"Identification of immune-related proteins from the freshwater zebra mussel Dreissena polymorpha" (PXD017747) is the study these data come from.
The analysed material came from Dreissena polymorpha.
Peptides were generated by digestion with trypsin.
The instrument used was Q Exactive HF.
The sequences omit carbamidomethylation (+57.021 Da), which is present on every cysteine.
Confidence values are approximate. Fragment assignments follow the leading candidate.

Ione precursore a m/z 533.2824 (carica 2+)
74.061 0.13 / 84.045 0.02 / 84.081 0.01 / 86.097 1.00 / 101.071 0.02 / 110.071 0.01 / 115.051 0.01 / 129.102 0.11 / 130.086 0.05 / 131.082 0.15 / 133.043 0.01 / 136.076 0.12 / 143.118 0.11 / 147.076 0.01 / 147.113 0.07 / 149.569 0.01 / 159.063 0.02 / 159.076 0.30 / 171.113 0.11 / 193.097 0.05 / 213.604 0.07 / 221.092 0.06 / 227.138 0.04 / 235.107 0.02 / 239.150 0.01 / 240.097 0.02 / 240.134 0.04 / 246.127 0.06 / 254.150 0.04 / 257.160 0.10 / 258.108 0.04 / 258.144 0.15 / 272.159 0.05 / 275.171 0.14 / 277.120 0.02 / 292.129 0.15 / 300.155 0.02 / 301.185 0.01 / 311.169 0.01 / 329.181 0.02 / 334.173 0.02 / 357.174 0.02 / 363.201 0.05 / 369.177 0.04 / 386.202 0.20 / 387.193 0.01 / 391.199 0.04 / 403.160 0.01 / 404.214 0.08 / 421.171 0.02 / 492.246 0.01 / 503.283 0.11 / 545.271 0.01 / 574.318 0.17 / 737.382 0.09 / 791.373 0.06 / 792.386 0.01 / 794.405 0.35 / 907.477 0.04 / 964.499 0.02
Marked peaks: a1 at 74.061, immonium E-H2O at 84.045, immonium K-NH3 at 84.081, immonium L/I at 86.097, immonium Q at 101.071, y1-H2O at 129.102, y1-NH3 at 130.086, a2 at 131.082, immonium Y at 136.076, internal-GL-CO at 143.118, y1 at 147.113, b2 at 159.076, internal-GL at 171.113, internal-GY-CO at 193.097, internal-GY at 221.092, internal-YA at 235.107, internal-EQ-H2O at 240.097, b3-H2O at 254.150, y2-H2O at 257.160, internal-EQ at 258.108, y2-NH3 at 258.144, b3 at 272.159, y2 at 275.171, internal-GYA at 292.129, internal-AVE at 300.155, a4 at 301.185, b4-H2O at 311.169, b4 at 329.181, internal-LGY at 334.173, internal-VEQ at 357.174, y3-H2O at 386.202, y3-NH3 at 387.193, internal-GLGY at 391.199, y3 at 404.214, b5 at 492.246, y4 at 503.283, b6-H2O at 545.271, y5 at 574.318, y6 at 737.382, y7 at 794.405, y8 at 907.477, y9 at 964.499
Shortlist: {"TGLGYAVEQK": "almost certain"}
Modifications: none
Formula: C47H76N12O16
Monoisotopic mass: 1064.5502 Da
Precursor mass error: +0.0 ppm
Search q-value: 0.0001
From protein: Calponin-homology (CH) domain-containing protein (DPMN_010357, A0A9D4S1G5)
Residues: 10-19